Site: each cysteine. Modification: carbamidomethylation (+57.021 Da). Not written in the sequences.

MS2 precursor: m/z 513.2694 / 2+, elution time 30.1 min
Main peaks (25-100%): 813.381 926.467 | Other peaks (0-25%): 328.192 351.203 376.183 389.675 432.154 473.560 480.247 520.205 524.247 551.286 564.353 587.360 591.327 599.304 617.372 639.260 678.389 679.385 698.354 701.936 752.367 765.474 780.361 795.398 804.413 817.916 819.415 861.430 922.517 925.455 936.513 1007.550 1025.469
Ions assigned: 351.203 = y3; 480.247 = y4; 551.286 = y5; 698.354 = y6; 813.381 = y7; 926.467 = y8; 328.192 = b3
Match: VLDFAEGFK [very high]
Elemental formula: C49H72N10O14
Precursor mass error: +1.3 ppm
Matched intensity: 76%
Bonds covered: 6 of 8
Observed mass: 1024.524 Da

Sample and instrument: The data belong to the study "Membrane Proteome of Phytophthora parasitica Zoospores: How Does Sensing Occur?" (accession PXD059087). The sample derives from Phytophthora nicotianae. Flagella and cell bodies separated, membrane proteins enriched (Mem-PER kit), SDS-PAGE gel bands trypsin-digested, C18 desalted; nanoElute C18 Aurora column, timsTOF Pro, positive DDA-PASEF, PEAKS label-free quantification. Experimental condition: material: zoospore flagella membrane fraction; time: zoospore stage; medium: V8 liquid medium, then 2% water agar for 7 days, zoospores released in water; extract: membrane-enriched (Mem-PER), SDS-PAGE gel band in-gel tryptic digest. The protein sample was treated with trypsin for digestion. The peptides were measured on timsTOF Pro.